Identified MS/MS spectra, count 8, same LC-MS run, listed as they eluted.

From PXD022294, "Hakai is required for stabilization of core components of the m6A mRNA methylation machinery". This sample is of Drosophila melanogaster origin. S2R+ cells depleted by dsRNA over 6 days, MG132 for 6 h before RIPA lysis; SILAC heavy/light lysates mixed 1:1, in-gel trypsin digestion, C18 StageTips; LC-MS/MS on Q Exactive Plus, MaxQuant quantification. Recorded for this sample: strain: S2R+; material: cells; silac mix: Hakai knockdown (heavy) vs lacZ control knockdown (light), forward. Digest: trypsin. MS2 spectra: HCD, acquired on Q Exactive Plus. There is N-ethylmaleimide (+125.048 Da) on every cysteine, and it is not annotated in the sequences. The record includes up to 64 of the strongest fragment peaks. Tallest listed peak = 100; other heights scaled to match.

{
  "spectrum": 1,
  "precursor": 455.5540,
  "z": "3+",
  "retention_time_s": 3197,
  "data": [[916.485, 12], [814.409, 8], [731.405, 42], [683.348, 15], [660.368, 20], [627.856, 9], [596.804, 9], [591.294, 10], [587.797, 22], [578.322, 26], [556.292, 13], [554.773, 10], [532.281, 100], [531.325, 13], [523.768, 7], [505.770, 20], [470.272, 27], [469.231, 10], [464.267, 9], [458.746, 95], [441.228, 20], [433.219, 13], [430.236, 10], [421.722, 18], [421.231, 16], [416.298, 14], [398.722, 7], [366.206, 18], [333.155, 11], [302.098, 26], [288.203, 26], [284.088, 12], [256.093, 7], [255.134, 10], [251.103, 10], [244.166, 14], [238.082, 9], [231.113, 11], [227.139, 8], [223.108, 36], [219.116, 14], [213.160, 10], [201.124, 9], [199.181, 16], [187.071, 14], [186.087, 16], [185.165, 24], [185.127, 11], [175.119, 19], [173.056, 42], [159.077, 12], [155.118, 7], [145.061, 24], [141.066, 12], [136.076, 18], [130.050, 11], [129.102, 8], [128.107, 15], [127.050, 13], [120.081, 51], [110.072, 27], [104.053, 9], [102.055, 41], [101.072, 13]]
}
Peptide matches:
#1 DGEFGQAEDKLR: 0.99
Modified residues: none
Elemental formula: C57H89N17O22
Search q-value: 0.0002
Order taken from the database: D1-G2
Annotation:
101.072	Q immonium
102.055	E immonium
120.081	F immonium
145.061	a2
159.077	int. GE-CO
173.056	b2
175.119	y1
186.087	int. GQ
187.071	int. GE
284.088	b3-H2O
288.203	y2
302.098	b3
333.155	int. FGQ
366.206	y6^2
416.298	y3
421.231	y7-H2O^2
421.722	y7-NH3^2
430.236	y7^2
458.746	y8^2
523.768	y9-NH3^2
531.325	y4
532.281	y9^2
587.797	y10-H2O^2
596.804	y10^2
660.368	y5
731.405	y6
916.485	y8

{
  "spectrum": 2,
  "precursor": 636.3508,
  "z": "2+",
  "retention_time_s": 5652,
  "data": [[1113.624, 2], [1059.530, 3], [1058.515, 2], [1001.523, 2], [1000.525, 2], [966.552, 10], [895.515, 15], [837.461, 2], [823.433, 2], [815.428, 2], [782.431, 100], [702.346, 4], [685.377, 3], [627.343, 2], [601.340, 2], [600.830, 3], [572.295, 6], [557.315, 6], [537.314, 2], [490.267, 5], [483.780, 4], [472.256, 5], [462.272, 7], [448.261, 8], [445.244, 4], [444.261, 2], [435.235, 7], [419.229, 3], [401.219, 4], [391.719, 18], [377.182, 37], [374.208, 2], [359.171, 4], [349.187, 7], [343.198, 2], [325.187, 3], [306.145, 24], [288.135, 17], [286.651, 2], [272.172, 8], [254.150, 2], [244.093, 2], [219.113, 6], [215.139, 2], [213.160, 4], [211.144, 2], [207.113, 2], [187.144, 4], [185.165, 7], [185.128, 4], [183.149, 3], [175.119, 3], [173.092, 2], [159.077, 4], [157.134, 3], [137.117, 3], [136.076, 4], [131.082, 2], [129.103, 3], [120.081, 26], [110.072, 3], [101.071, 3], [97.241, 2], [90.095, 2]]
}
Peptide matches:
#1 ASFALPLHYPR: 0.99
Modified residues: none
Elemental formula: C61H90N16O14
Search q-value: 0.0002
Order taken from the database: none
Annotation:
110.072	H immonium
120.081	F immonium
131.082	a2
136.076	Y immonium
157.134	int. AL-CO
159.077	b2
175.119	y1
183.149	int. LP-CO
185.128	int. AL
211.144	int. LP
219.113	int. FA
272.172	y2
288.135	b3-H2O
306.145	b3
349.187	a4
359.171	b4-H2O
377.182	b4
391.719	y6^2
419.229	int. SFAL
435.235	y3
448.261	y7^2
462.272	a5
472.256	b5-H2O
483.780	y8^2
490.267	b5
557.315	y9^2
572.295	y4
600.830	y10^2
627.343	parent-H2O^2
685.377	y5
782.431	y6
837.461	b8
895.515	y7
966.552	y8
1000.525	b9
1001.523	b9 isotope
1113.624	y9

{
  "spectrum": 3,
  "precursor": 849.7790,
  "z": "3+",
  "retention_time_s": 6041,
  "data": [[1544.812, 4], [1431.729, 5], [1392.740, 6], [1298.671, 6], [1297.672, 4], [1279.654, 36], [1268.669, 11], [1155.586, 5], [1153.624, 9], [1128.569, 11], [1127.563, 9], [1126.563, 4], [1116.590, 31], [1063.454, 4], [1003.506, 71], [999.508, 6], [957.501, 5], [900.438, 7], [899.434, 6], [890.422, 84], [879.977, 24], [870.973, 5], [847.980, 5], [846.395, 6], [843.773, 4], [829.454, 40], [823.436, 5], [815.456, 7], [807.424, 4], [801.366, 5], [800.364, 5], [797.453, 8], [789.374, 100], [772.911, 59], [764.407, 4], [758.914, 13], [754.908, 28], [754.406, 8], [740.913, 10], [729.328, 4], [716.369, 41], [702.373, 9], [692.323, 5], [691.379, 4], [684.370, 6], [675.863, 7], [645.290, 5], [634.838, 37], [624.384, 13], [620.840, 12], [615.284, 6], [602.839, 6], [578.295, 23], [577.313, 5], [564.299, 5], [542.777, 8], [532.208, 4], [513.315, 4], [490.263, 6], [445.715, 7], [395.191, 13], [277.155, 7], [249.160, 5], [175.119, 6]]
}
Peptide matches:
#1 KREPLPTM(+15.99)DAIYLITPSDESVR: 0.99
Modified residues: oxidation on M8
Elemental formula: C111H183N29O37S
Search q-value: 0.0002
Order taken from the database: K1-L5, P6-D9, S17-D18, E19-V21
Annotation:
175.119	y1
249.160	int. IY-CO
277.155	int. IY
395.191	y7^2
445.715	y8^2
490.263	y4
532.208	int. PTM(+15.99)DA
542.777	b9^2
578.295	b10^2
624.384	b5
634.838	b11^2
645.290	int. PTM(+15.99)DAI
692.323	y6
716.369	b12^2
772.911	b13^2
789.374	y7
829.454	b14^2
843.773	parent-H2O^3
870.973	b15-H2O^2
879.977	b15^2
890.422	y8
1003.506	y9
1116.590	y10
1128.569	b20-H2O^2
1155.586	b10
1268.669	b11
1279.654	y11
1392.740	y12
1431.729	b12
1544.812	b13

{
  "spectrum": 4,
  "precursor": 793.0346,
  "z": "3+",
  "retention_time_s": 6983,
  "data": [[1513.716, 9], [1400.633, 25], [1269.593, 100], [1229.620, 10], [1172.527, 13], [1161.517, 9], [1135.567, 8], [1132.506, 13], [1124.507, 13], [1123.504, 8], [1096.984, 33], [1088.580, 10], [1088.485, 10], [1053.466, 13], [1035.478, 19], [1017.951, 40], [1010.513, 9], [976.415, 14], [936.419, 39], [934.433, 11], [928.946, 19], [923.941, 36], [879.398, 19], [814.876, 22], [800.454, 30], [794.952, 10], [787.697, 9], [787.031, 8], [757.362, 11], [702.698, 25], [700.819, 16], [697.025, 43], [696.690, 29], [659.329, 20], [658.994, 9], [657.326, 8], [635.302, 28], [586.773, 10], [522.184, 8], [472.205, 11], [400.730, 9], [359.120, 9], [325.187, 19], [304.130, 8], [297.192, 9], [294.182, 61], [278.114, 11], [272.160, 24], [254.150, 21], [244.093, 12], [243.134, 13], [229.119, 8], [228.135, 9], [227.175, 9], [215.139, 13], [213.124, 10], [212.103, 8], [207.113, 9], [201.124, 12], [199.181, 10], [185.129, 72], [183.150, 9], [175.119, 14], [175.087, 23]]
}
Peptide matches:
#1 LASAYNEDIMPHTNYTFDFK: 0.99
Modified residues: none
Elemental formula: C108H153N25O34S
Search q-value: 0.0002
Order taken from the database: N14-Y15, T16-D18, F19-K20
Annotation:
185.129	b2
201.124	int. DI-CO
229.119	int. DI
244.093	int. NE
254.150	b3-H2O
272.160	b3
278.114	int. YN
294.182	y2
325.187	b4-H2O
359.120	int. NED
472.205	int. NEDI
522.184	int. YNED
586.773	y9^2
635.302	y10^2
657.326	y5
700.819	y11^2
757.362	y12^2
787.031	parent-H2O^3
814.876	y13^2
879.398	y14^2
934.433	y7
936.419	y15^2
1017.951	y16^2
1035.478	y8
1053.466	y17^2
1096.984	y18^2
1123.504	y19-H2O^2
1132.506	y19^2
1269.593	y10
1400.633	y11
1513.716	y12

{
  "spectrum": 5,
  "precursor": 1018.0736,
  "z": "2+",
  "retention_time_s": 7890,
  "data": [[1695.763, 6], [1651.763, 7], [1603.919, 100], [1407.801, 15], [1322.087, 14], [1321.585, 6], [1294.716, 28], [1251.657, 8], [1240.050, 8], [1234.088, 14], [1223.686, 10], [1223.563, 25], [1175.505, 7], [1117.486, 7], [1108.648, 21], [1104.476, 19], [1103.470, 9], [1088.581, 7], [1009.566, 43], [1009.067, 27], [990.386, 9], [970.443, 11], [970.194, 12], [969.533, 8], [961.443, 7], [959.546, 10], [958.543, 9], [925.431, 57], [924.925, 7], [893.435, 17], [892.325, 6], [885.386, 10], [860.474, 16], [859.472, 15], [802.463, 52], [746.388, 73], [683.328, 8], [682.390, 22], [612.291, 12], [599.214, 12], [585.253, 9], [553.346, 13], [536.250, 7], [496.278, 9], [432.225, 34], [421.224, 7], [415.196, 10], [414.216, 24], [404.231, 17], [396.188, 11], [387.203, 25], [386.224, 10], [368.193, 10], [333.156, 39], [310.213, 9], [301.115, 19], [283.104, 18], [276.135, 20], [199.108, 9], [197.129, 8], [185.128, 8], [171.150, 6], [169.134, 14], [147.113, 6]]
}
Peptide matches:
#1 QFGVPVIADGGIQSIGHIVK: 0.90
Modified residues: none
Elemental formula: C93H151N25O26
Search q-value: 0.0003
Order taken from the database: Q1-F2, P5-V6, G10-I15, G16-V19
Annotation:
147.113	y1
169.134	int. VP-CO
197.129	int. VP
276.135	b2
301.115	int. ADGG
310.213	int. PVI
333.156	b3
404.231	a4
414.216	b4-H2O
415.196	b4-NH3
432.225	b4
496.278	int. PVIAD
553.346	y5
802.463	y16^2
1009.067	parent-H2O^2
1009.566	parent-NH3^2
1108.648	y11
1223.686	y12
1294.716	y13
1407.801	y14
1603.919	y16
Looks chimeric with: LAPTGCDYEVIPIDVM(+15.99)R [z=2] - b2 185.128, y3 421.224, y4 536.250, y6 746.388, y7 859.472, y8 958.543

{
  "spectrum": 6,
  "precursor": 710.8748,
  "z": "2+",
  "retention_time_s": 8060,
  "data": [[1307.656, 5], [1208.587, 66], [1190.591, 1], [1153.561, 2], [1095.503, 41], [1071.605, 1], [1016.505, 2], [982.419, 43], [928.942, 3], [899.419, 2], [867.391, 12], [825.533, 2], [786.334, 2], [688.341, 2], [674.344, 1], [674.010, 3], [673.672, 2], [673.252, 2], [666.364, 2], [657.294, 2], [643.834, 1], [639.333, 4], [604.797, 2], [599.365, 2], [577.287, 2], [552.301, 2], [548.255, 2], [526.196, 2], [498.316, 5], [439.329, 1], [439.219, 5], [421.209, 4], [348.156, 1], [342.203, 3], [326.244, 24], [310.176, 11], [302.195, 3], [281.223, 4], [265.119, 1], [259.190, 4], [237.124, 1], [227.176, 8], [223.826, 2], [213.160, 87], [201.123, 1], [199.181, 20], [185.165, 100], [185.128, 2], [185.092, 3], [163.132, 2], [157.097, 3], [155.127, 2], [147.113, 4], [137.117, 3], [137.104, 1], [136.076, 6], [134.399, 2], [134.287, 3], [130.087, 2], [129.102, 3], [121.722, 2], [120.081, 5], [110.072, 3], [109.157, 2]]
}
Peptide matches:
#1 IVLLDCSLEYK: 0.99
Modified residues: only the fixed ones
Elemental formula: C65H105N13O20S
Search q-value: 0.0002
Order taken from the database: none
Annotation:
129.102	y1-H2O
130.087	y1-NH3
136.076	Y immonium
147.113	y1
185.165	a2
199.181	int. LL-CO
201.123	int. SL
213.160	b2
227.176	int. LL
310.176	y2
326.244	b3
342.203	int. LLD
421.209	y3-H2O
439.219	y3
439.329	b4
548.255	y8^2
552.301	y4
604.797	y9^2
639.333	y5
867.391	y6
982.419	y7
1095.503	y8
1208.587	y9
1307.656	y10

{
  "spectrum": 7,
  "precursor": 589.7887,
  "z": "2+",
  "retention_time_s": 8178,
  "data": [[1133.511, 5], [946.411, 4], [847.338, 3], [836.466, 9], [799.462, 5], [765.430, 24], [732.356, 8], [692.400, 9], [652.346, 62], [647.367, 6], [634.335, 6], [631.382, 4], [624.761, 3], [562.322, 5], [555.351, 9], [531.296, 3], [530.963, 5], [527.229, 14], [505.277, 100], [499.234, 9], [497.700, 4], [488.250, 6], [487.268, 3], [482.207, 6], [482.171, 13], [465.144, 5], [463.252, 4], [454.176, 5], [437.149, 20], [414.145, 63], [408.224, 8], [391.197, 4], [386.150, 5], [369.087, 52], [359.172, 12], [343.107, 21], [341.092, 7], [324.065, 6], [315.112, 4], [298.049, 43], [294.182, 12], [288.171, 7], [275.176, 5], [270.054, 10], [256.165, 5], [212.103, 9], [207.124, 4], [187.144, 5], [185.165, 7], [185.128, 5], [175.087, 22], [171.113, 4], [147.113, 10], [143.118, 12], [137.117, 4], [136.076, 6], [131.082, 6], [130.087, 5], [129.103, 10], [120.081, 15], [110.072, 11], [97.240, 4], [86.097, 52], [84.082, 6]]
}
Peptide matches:
#1 CNALFPNFK: 0.99
Modified residues: only the fixed ones
Elemental formula: C55H79N13O14S
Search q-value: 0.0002
Order taken from the database: C1-N2
Annotation:
84.082	K-NH3 immonium
86.097	L/I immonium
120.081	F immonium
129.103	y1-H2O
130.087	y1-NH3
147.113	y1
185.128	int. AL
212.103	int. PN
294.182	y2
315.112	a2
343.107	b2
359.172	int. FPN
386.150	a3
391.197	y3-NH3
408.224	y3
414.145	b3
487.268	y4-H2O
488.250	y4-NH3
499.234	a4
505.277	y4
527.229	b4
652.346	y5
765.430	y6
836.466	y7

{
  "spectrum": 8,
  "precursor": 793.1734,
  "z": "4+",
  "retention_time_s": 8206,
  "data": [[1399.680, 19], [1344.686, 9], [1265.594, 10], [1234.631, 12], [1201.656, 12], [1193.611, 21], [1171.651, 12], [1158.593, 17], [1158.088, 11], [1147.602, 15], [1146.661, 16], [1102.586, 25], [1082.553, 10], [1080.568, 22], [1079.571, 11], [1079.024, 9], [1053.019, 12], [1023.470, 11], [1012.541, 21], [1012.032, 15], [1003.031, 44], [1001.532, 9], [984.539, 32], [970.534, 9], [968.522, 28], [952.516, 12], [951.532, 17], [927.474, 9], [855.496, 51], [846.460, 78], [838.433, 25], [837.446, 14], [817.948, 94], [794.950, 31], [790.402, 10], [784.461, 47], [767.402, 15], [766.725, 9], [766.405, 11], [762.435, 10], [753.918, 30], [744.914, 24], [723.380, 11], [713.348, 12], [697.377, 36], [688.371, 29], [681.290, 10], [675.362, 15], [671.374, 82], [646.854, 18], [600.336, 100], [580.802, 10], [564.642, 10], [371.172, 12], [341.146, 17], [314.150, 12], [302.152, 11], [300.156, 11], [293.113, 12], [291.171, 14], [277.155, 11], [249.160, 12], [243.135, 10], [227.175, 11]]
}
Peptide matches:
#1 RTLVAIGTHDLDTLQGPFSYEALAPDQIK: 0.90
Modified residues: none
Elemental formula: C142H225N37O45
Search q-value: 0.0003
Order taken from the database: R1-D12, P17-F18, P25-K29
Annotation:
293.113	int. YE
302.152	int. GPF
341.146	int. PDQ
564.642	b16^3
600.336	y5
646.854	b12^2
671.374	y6
688.371	b13-H2O^2
697.377	b13^2
744.914	b14-H2O^2
753.918	b14^2
784.461	y7
817.948	b15^2
837.446	b16-H2O^2
846.460	b16^2
855.496	y8
968.522	b18^2
984.539	y9
1003.031	b19-H2O^2
1012.032	b19^2
1012.541	b19^2 isotope
1147.602	y10
1158.088	b21^2
1158.593	b21^2 isotope
1193.611	b22^2
1234.631	y11